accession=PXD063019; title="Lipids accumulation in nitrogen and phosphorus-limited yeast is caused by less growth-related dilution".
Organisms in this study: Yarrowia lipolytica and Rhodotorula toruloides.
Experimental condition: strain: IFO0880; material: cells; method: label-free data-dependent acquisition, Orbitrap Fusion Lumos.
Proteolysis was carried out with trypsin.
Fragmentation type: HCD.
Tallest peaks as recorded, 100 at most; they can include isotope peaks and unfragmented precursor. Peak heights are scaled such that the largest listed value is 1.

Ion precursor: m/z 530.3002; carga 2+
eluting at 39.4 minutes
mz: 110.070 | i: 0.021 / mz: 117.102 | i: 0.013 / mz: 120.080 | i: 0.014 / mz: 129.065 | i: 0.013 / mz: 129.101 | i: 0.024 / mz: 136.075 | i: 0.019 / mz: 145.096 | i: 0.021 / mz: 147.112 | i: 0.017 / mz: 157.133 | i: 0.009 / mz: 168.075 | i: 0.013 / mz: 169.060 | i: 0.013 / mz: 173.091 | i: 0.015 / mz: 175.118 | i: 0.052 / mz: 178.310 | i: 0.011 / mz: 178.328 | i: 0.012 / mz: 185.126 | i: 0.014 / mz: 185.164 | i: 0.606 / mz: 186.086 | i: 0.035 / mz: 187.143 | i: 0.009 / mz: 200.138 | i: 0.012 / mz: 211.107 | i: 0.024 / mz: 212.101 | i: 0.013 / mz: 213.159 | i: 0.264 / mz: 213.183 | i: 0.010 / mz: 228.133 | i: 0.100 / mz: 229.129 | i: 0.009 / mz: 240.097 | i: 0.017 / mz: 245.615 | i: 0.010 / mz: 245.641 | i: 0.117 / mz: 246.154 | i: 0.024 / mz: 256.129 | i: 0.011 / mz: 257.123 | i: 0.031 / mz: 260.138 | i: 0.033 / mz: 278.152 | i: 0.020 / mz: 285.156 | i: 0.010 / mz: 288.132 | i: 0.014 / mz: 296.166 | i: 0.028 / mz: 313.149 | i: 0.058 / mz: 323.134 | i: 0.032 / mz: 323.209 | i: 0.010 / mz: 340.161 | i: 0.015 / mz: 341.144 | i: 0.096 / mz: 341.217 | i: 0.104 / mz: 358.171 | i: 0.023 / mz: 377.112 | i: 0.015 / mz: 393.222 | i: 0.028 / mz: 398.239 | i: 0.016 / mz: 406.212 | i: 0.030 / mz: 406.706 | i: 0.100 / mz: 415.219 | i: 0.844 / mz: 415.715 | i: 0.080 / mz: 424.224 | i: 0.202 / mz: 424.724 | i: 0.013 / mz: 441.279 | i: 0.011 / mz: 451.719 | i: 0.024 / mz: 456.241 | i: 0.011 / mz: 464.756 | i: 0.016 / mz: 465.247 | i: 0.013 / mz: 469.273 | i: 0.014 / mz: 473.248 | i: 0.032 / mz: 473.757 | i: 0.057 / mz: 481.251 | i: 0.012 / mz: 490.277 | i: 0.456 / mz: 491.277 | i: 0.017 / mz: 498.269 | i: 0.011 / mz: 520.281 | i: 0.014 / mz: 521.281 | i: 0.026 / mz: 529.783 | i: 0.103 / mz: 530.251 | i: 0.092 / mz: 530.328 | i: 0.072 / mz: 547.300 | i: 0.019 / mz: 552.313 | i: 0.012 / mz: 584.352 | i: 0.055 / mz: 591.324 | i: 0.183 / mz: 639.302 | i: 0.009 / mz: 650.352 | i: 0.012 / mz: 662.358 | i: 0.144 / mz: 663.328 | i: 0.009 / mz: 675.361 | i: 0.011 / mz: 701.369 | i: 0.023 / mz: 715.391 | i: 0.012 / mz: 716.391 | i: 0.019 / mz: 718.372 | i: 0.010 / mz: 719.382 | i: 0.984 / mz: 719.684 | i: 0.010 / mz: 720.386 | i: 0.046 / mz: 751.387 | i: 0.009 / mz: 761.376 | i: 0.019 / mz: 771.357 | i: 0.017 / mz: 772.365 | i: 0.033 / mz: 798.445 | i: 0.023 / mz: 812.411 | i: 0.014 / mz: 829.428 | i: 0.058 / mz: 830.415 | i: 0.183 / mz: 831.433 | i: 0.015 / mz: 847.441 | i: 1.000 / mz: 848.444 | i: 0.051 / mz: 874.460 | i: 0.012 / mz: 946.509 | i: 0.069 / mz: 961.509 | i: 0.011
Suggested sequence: IVQGATPFAR
Match confidence: 0.99
Modifications: none; Molecular formula: C48H78N14O13; Precursor mass error: -1.3 ppm; Cleavages seen: 9 of 9; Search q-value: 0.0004; Residues the ladder does not order: none
Identified fragments: 120.080 is imm(F), 129.065 is GA internal, 145.096 is AT-CO internal, 173.091 is AT internal, 175.118 is y1, 185.164 is a2, 186.086 is QG internal, 200.138 is VQ-CO internal, 213.159 is b2, 228.133 is VQ internal, 229.129 is y2-NH3, 246.154 is y2, 257.123 is QGA internal, 285.156 is VQG internal, 296.166 is y5++, 323.209 is b3-H2O, 341.217 is b3, 358.171 is QGAT internal, 393.222 is y3, 398.239 is b4, 415.219 is y8-H2O++, 415.715 is y8-NH3++, 424.224 is y8++, 424.724 is y8++ isotope, 441.279 is a5, 464.756 is y9-H2O++, 465.247 is y9-NH3++, 469.273 is b5, 473.248 is y4-NH3, 473.757 is y9++, 490.277 is y4, 491.277 is y4 isotope, 552.313 is b6-H2O, 591.324 is y5, 650.352 is b7-NH3, 662.358 is y6, 701.369 is y7-H2O, 719.382 is y7, 720.386 is y7 isotope, 829.428 is y8-H2O, 830.415 is y8-NH3, 847.441 is y8, 848.444 is y8 isotope, 946.509 is y9